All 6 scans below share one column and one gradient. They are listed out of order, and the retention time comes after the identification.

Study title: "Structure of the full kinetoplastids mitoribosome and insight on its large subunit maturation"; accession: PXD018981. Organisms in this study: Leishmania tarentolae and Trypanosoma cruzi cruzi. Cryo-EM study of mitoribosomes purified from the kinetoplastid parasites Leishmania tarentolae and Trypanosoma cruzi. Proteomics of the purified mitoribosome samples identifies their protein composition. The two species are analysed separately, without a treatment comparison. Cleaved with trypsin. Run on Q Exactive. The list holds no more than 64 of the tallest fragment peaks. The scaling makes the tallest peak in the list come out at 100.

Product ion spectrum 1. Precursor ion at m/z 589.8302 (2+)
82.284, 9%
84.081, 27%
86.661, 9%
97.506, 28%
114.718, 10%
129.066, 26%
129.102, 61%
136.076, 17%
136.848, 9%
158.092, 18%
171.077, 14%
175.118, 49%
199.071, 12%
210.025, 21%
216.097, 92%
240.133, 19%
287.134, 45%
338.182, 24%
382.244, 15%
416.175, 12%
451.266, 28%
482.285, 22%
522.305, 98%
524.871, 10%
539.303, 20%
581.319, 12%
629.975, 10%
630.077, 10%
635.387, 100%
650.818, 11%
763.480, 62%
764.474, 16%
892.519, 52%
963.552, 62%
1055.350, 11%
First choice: TNAEKIAIYR
Probability correct: 0.99
Peak assignments:
84.081	Imm-K-NH3
136.076	Imm-Y
158.092	y1-NH3
175.118	y1
199.071	b2-NH3
216.097	b2
287.134	b3
338.182	y2
382.244	y6^2
416.175	b4
451.266	y3
482.285	y8^2
522.305	y4
539.303	y9^2
581.319	prec-NH3^2
635.387	y5
763.480	y6
892.519	y7
963.552	y8
tR = 55.1 min

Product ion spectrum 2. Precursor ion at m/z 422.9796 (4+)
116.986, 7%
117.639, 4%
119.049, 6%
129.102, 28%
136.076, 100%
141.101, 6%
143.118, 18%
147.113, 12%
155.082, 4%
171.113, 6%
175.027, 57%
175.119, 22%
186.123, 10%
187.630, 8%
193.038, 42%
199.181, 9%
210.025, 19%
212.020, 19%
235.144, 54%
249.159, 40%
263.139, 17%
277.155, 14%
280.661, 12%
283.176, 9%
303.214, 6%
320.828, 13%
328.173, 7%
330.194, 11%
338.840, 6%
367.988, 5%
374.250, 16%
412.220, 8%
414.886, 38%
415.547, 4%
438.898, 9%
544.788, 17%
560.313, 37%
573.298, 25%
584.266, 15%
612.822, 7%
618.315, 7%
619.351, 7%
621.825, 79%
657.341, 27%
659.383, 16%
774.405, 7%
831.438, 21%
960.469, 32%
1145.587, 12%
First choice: IYVAPGKEGDVGEAKR
Probability correct: 0.99
Peak assignments:
136.076	Imm-Y
143.118	int. VA-CO
155.082	int. PG
171.113	int. VA
175.119	y1
186.123	int. GK
187.630	y3^2
235.144	int. YV-CO
249.159	a2
263.139	int. YV
277.155	b2
280.661	y5^2
283.176	int. PGK
303.214	y2
320.828	y9^3
330.194	y6^2
374.250	y3
412.220	int. PGKE
414.886	y12^3
544.788	y10^2
560.313	y5
573.298	y11^2
584.266	int. PGKEGD
612.822	y12-H2O^2
621.825	y12^2
657.341	y13^2
659.383	y6
774.405	y7
831.438	y8
960.469	y9
1145.587	y11
tR = 47.3 min

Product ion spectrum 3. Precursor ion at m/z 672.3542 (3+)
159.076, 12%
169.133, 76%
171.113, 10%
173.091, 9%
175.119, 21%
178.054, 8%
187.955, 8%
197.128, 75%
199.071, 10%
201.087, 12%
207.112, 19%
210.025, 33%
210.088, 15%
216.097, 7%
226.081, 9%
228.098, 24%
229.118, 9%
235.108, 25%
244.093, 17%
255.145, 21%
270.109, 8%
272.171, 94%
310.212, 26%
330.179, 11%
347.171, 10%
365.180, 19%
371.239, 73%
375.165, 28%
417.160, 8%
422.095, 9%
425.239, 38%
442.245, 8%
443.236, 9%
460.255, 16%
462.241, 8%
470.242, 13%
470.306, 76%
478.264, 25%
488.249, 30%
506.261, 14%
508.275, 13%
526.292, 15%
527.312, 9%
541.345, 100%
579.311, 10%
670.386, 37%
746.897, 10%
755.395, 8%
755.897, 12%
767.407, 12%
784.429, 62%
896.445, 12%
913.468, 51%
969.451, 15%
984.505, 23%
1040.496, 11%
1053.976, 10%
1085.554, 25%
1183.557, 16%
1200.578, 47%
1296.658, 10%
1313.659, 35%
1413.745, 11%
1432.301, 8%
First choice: GTSFLPVIDTAENEAVVPR
Probability correct: 0.99
Peak assignments:
159.076	b2
169.133	int. PV-CO
171.113	int. AV
173.091	int. TA
175.119	y1
197.128	int. PV
201.087	int. AE
207.112	int. SF-CO
216.097	int. EN-CO
226.081	int. EN-H2O
228.098	b3-H2O
229.118	int. ID
235.108	int. SF
244.093	int. EN
255.145	y2-NH3
272.171	y2
310.212	int. LPV
371.239	y3
375.165	b4-H2O
417.160	int. DTAE
425.239	int. PVID
470.306	y4
478.264	a5
488.249	b5-H2O
506.261	b5
541.345	y5
670.386	y6
755.395	y14^2
755.897	y14^2 13C
767.407	y7-NH3
784.429	y7
896.445	y8-NH3
913.468	y8
984.505	y9
1085.554	y10
1183.557	y11-NH3
1200.578	y11
1313.659	y12
tR = 132.5 min

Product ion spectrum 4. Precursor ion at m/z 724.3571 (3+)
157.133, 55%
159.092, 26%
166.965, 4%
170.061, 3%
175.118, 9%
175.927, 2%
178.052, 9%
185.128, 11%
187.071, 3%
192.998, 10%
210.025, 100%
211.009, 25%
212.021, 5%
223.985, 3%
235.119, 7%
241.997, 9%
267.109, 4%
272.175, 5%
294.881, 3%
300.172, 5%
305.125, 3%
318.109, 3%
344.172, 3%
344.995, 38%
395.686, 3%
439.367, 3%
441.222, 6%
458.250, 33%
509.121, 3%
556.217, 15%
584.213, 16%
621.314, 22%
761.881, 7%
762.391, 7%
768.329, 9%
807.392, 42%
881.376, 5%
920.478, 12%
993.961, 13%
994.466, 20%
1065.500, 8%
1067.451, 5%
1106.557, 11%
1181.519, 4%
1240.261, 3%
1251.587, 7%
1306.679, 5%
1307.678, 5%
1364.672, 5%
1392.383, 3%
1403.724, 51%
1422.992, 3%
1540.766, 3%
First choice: AIGEMEHPSIWLWYPWR
Probability correct: 0.99
Peak assignments:
157.133	a2
159.092	Imm-W
175.118	y1
185.128	b2
187.071	int. GE
235.119	int. HP
267.109	int. EH
272.175	int. IW-CO
300.172	int. IW
318.109	int. GEM
344.172	y2-NH3
395.686	y5-NH3^2
441.222	y3-NH3
458.250	y3
621.314	y4
761.881	y11-H2O^2
762.391	y11-NH3^2
768.329	b7
807.392	y5
920.478	y6
993.961	y15^2
994.466	y15^2 13C
1065.500	b10
1106.557	y7
1251.587	b11
1306.679	y9
1307.678	y9 13C
1364.672	b12
1403.724	y10
1540.766	y11
tR = 137.9 min

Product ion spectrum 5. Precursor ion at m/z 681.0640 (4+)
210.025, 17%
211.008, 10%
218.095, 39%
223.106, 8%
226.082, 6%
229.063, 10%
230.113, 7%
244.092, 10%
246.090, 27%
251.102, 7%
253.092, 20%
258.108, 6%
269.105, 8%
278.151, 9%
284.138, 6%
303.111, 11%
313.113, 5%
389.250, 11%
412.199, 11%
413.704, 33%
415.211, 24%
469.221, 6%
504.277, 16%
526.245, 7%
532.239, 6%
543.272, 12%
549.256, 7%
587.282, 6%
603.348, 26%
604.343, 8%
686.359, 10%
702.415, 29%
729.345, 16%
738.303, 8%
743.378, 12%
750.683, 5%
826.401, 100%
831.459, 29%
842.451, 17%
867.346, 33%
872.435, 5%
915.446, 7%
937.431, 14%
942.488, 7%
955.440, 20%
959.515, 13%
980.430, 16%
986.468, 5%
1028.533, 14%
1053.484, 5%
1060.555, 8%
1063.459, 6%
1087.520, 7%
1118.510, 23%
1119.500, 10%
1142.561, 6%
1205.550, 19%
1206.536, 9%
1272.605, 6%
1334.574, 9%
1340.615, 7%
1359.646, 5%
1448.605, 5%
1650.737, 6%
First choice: NMGVAPRFDVWNESYEPWQHMK
Probability correct: 0.99
Peak assignments:
218.095	a2
223.106	int. SY-CO
226.082	int. NE-H2O
229.063	b2-NH3
244.092	int. NE
246.090	b2
251.102	int. SY
269.105	int. HM
278.151	y2
284.138	int. PW
303.111	b3
412.199	int. PWQ
413.704	y6^2
415.211	y3
469.221	y7-H2O^2
526.245	y4-NH3
543.272	y4
549.256	int. PWQH
729.345	y5
826.401	y6
937.431	y7-H2O
955.440	y7
1087.520	b10
1118.510	y8
1205.550	y9
1334.574	y10
1448.605	y11
tR = 130.4 min

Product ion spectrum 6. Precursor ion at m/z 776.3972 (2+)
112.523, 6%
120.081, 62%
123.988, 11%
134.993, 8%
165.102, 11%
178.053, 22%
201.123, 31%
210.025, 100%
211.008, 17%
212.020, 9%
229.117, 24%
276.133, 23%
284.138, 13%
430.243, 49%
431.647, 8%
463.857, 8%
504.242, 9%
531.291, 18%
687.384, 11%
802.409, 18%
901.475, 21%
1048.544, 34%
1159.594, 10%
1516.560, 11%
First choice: DLFQFVDGVTPWK
Probability correct: 0.99
Peak assignments:
120.081	Imm-F
201.123	a2
229.117	b2
276.133	int. FQ
284.138	int. PW
430.243	y3
504.242	b4
531.291	y4
687.384	y6
802.409	y7
901.475	y8
1048.544	y9
tR = 140.1 min